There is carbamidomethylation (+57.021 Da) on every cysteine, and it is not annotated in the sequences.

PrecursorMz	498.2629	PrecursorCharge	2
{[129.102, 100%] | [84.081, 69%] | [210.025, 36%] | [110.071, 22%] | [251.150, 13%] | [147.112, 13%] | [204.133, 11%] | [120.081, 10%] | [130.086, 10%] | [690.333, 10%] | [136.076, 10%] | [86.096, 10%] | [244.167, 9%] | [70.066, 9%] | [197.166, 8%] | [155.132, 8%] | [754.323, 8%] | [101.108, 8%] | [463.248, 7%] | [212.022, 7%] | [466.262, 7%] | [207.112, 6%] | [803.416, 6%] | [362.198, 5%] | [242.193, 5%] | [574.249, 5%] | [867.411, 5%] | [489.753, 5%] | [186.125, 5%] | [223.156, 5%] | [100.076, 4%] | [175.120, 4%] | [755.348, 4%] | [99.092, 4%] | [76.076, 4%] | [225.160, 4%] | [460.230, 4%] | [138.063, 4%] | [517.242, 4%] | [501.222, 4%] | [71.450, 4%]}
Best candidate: KLSGM[Oxidation]TGTGK, good or KISGM[Oxidation]TGTGK, speculative
Mods: oxidation on M5; Theoretical neutral mass: 994.5117 Da; Precursor mass error: -0.5 ppm; Share of listed intensity explained: 57%; Bond coverage: 5 of 9; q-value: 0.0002; Protein's organism: Streptococcus pneumoniae; Observed mass: 994.511 Da; Residues whose order the peaks leave open: L2-M5, G7-T8
Matched peaks, taking the likeliest candidate:
147.112,y1
204.133,y2
362.198,y4
463.248,y5
867.411,y9
129.102,y1-H2O
130.086,y1-NH3
690.333,y8-CH4SO
803.416,y9-CH4SO
225.160,b2-NH3
101.108,a1
466.262,parent-CH4SO++
489.753,parent-NH3++
84.081,K-NH3 immonium
86.096,L/I immonium

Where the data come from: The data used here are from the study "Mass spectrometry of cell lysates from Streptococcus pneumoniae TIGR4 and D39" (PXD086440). Species in the dataset: Streptococcus pneumoniae TIGR4 and Streptococcus pneumoniae D39. Sample details: strain: TIGR4; genotype: wild type; material: cell lysate; extract: size-exclusion fractions 4-5, >10 kDa, SDS-PAGE band. Proteins were subjected to digestion with trypsin. The instrument in this experiment was Q Exactive HF.